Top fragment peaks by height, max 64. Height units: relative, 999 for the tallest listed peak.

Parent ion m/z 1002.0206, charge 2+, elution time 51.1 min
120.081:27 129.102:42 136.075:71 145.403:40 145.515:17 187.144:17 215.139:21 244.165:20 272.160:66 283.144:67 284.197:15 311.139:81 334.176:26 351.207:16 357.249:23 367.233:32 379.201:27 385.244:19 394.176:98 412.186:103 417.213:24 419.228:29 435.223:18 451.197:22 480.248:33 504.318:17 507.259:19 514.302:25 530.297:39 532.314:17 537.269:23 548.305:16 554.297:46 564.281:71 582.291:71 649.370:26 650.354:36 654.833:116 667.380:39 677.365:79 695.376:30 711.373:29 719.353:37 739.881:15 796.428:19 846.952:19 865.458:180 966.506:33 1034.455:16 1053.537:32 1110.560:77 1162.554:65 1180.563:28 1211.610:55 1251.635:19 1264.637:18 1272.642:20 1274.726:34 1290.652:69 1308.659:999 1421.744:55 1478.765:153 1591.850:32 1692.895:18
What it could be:
- YFTLGLPTGSTPLGC[Carbamidomethyl]YKK (secure, 99%)
Mods: carbamidomethylation on C15; Molecular formula: C93H143N21O26S; Bonds covered: 10 of 17; Precursor neutral mass: 2002.027 Da; Order taken from the database: Y1-F2, P12-K18
Marked peaks:
120.081 27 imm(F)
129.102 42 y1-H2O
136.075 71 imm(Y)
145.403 40 ?
145.515 17 ?
187.144 17 int(TL-CO)
215.139 21 int(TL)
244.165 20 ?
272.160 66 int(TLG)
283.144 67 a2
284.197 15 int(LGL)
311.139 81 b2
334.176 26 ?
351.207 16 ?
357.249 23 ?
367.233 32 ?
379.201 27 ?
385.244 19 int(TLGL)
394.176 98 b3-H2O
412.186 103 b3
417.213 24 ?
419.228 29 int(FTLG)
435.223 18 ?
451.197 22 ?
480.248 33 ?
504.318 17 ?
507.259 19 b4-H2O
514.302 25 ?
530.297 39 ?
532.314 17 ?
537.269 23 ?
548.305 16 ?
554.297 46 a5
564.281 71 b5-H2O
582.291 71 b5
649.370 26 ?
650.354 36 ?
654.833 116 y12++
667.380 39 a6
677.365 79 b6-H2O
695.376 30 b6
711.373 29 y13++
719.353 37 int(PLGC[Carbamidomethyl]YK)
739.881 15 y14++
796.428 19 y15++
846.952 19 y16++
865.458 180 y7
966.506 33 y8
1034.455 16 ?
1053.537 32 y9
1110.560 77 y10
1162.554 65 ?
1180.563 28 ?
1211.610 55 y11
1251.635 19 ?
1264.637 18 ?
1272.642 20 ?
1274.726 34 ?
1290.652 69 y12-H2O
1308.659 999 y12
1421.744 55 y13
1478.765 153 y14
1591.850 32 y15
1692.895 18 y16

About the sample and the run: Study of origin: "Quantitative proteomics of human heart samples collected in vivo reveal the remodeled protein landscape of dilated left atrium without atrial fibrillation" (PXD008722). In terms of species, the sample is from Homo sapiens. Conditions of this sample: material: right atrium biopsy; clinical group: mitral valve regurgitation; fraction: 7. enzyme=trypsin. Instrument: Q Exactive; fragmentation: HCD.